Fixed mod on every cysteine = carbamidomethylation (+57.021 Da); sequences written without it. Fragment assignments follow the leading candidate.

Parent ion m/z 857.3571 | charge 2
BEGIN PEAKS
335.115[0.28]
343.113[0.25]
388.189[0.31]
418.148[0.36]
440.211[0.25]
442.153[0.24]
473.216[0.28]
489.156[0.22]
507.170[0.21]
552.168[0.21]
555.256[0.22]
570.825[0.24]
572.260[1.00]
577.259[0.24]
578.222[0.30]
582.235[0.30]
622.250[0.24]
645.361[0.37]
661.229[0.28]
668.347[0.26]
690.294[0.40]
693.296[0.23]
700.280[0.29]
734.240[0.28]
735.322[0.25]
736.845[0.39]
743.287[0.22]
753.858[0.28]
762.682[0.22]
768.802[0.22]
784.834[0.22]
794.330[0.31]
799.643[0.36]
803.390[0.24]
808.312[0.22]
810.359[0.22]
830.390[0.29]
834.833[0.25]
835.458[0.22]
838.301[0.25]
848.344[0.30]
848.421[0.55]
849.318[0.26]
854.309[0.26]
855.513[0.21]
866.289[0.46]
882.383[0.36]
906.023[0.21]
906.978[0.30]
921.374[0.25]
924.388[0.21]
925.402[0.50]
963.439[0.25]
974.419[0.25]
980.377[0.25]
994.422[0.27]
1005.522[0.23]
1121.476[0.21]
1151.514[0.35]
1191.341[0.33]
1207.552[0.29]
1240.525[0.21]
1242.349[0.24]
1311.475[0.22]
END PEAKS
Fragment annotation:
335.115	y3
473.216	internal LCQA
489.156	y5-H2O
507.170	y5
572.260	b6
735.322	b7
830.390	b8-H2O
848.344	p-H2O^2+
848.421	b8
866.289	y8
1207.552	b11
Candidates:
1) LSDAGQYLCQAGDDSN [0.60]

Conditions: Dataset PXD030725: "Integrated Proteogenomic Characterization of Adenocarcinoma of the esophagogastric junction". Sample source (organism): Homo sapiens. Experimental condition: material: esophagogastric junction tissue. The digest was prepared with trypsin. Spectra from autoflex.